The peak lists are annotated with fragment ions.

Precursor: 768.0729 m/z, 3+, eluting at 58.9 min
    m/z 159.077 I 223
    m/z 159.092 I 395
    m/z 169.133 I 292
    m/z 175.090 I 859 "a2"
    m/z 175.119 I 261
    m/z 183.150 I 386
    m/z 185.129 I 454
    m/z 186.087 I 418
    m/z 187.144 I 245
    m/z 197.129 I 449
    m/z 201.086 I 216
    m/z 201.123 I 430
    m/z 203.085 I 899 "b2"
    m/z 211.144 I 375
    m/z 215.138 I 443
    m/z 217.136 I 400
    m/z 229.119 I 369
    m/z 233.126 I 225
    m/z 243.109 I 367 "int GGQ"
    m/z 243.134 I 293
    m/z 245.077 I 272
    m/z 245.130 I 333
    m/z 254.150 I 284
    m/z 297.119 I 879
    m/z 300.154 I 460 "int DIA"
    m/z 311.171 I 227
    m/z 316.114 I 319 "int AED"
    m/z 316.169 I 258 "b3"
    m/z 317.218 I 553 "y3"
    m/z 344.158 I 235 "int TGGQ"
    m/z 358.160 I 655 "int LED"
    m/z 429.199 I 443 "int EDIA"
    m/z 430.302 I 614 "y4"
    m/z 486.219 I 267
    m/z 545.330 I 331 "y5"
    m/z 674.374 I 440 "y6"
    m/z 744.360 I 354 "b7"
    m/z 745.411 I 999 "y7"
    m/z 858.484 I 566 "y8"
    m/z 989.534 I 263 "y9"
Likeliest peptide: AMLEDIAILTGGQMIAEDLGIK (90%)
Formula: C100H172N24O33S2
Calculated monoisotopic mass: 2301.1960 Da
Mass error: +0.4 ppm
Backbone bonds with an ion: 10 of 21
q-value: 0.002
Protein: Chaperonin GroEL (groL1, A0A9W6LQP1)
Precursor neutral mass: 2301.197 Da
Order not shown by the fragments: A1-M2, E4-A7, I8-Q13, G20-K22

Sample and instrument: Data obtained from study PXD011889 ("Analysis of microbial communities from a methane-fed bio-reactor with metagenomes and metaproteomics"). Sample conditions: organism: bioreactor microbial community (Methylocystis, Pseudoxanthomonas, Meiothermus); treatment: methane with selenate as electron acceptor. The peptides result from digestion with trypsin. The instrument in this experiment was Q Exactive Plus; ions were fragmented by HCD.